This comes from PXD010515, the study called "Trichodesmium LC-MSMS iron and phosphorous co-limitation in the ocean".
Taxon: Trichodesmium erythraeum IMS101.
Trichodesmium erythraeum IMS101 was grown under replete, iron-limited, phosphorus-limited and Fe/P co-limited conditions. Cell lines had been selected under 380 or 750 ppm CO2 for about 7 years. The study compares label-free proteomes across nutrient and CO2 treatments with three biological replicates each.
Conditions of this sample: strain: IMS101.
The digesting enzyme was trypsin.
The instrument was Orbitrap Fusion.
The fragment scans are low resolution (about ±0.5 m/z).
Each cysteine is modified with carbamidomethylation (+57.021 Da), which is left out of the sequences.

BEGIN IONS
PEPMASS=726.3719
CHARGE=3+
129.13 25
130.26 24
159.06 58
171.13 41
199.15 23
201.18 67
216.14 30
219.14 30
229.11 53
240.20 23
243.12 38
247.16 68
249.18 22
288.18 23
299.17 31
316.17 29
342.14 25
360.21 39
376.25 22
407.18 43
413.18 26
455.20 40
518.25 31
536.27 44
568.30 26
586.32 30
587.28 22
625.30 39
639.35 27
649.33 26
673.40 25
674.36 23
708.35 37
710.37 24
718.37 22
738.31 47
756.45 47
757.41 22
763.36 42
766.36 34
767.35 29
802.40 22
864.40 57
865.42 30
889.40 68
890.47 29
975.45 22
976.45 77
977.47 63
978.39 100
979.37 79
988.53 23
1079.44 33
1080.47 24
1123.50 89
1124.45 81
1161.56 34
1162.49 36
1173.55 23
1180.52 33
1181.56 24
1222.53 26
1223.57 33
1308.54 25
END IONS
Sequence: VALEETLIQTSQTNIEMEK
Est. probability: 99%
Close rivals: none
Formula: C92H157N23O35S; Monoisotopic mass: 2176.0933 Da; Mass error: +0.3 ppm; Share of listed intensity explained: 27%
What each peak is: y1-H2O = 129.13, b2 = 171.13, y3 = 407.18, b4 = 413.18, y4 = 536.27, b6-H2O = 625.30, y5 = 649.33, b13++ = 708.35, b7 = 756.45, b7 isotope = 757.41, y6 = 763.36, y7 = 864.40, y7 isotope = 865.42, y8-NH3 = 975.45, y9 = 1079.44, y9 isotope = 1080.47, y10 = 1180.52, y10 isotope = 1181.56, y11 = 1308.54